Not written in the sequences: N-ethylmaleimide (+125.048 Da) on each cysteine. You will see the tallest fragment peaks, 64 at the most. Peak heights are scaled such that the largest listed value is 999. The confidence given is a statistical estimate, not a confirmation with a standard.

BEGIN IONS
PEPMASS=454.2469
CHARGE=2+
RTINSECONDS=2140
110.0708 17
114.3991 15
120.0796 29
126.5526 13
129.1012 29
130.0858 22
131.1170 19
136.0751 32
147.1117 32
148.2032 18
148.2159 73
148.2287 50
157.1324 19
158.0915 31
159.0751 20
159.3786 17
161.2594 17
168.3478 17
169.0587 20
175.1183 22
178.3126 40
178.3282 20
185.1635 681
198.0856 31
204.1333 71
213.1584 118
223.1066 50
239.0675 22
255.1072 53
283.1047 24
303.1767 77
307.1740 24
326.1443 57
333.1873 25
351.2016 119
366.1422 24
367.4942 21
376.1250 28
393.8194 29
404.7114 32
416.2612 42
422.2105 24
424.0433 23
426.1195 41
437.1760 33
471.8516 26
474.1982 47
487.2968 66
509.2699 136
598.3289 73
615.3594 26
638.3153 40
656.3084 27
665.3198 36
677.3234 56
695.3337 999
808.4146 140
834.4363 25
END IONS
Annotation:
  147.1117 y1 +K
  204.1333 y2 +G
  351.2016 y3 +F
  509.2699 y5 +GT
  638.3153 y6 +E
  695.3337 y7 +G
  808.4146 y8 +I
  404.7114 y8²⁺
  213.1584 b2 +VI
  129.1012 y1-H2O
  130.0858 y1-NH3
  677.3234 y7-H2O
  185.1635 a2
  159.0751 int GT
  120.0796 immonium F
Candidates, best first: {"VIGEGTFGK": "99%"}
Theoretical neutral mass: 906.4811 Da
Explained intensity: 64%
Backbone bonds with an ion: 7 of 8
Observed mass: 906.479 Da
Order not fixed by the main ion series: G5-T6

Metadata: Species listed for the study: Yarrowia lipolytica and Rhodotorula toruloides. Experimental condition: strain: IFO0880; material: cells; method: label-free data-dependent acquisition, Orbitrap Fusion Lumos. Digestion protease: trypsin. Fragmentation by HCD.